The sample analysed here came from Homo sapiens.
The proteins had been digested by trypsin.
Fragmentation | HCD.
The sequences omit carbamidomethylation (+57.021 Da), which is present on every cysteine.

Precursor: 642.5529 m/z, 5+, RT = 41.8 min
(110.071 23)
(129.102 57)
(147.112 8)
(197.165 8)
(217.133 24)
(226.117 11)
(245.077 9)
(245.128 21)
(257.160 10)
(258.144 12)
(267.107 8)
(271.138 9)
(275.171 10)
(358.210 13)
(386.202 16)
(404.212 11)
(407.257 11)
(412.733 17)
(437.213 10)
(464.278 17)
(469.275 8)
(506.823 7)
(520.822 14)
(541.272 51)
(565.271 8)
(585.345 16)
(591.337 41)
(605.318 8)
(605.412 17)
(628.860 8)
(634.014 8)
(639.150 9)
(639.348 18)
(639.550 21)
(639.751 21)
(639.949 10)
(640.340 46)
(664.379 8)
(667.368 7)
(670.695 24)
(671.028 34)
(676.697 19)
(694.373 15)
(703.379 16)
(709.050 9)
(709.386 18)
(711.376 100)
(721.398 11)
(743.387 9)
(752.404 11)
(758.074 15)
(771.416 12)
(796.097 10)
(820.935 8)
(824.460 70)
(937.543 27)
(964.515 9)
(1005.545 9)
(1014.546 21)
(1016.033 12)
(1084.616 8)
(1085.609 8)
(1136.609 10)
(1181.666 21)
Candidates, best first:
  KLLLHHANIESANKDELTPFLLAVHEQK (confidence 99%)
Modified residues: none
Monoisotopic mass: 3207.7404 Da
Mass error: -3.8 ppm
Bonds covered: 19 of 27
Organism: Homo sapiens
Assignments:
(110.071 23) <H immonium>
(129.102 57) <y1-18>
(147.112 8) <y1>
(197.165 8) <?>
(217.133 24) <internal PF-28>
(226.117 11) <?>
(245.077 9) <internal DE>
(245.128 21) <internal PF>
(257.160 10) <y2-18>
(258.144 12) <y2-17>
(267.107 8) <internal HE>
(271.138 9) <y4^2+>
(275.171 10) <y2>
(358.210 13) <internal PFL>
(386.202 16) <y3-18>
(404.212 11) <y3>
(407.257 11) <b7^2+>
(412.733 17) <y7^2+>
(437.213 10) <internal AVHE>
(464.278 17) <b8^2+>
(469.275 8) <y8^2+>
(506.823 7) <?>
(520.822 14) <b9^2+>
(541.272 51) <y4>
(565.271 8) <?>
(585.345 16) <b10^2+>
(591.337 41) <y10^2+>
(605.318 8) <b16^3+>
(605.412 17) <b5>
(628.860 8) <b11^2+>
(634.014 8) <?>
(639.150 9) <precursor-17^5+>
(639.348 18) <precursor-17^5+ 13C>
(639.550 21) <precursor-17^5+ 13C2>
(639.751 21) <precursor-17^5+ 13C3>
(639.949 10) <?>
(640.340 46) <y5>
(664.379 8) <b12^2+>
(667.368 7) <?>
(670.695 24) <?>
(671.028 34) <?>
(676.697 19) <b18^3+>
(694.373 15) <?>
(703.379 16) <?>
(709.050 9) <b19^3+>
(709.386 18) <b19^3+ 13C>
(711.376 100) <y6>
(721.398 11) <b13^2+>
(743.387 9) <?>
(752.404 11) <?>
(758.074 15) <b20^3+>
(771.416 12) <?>
(796.097 10) <?>
(820.935 8) <?>
(824.460 70) <y7>
(937.543 27) <y8>
(964.515 9) <?>
(1005.545 9) <b18-18^2+>
(1014.546 21) <b18^2+>
(1016.033 12) <?>
(1084.616 8) <y9>
(1085.609 8) <?>
(1136.609 10) <b20^2+>
(1181.666 21) <y10>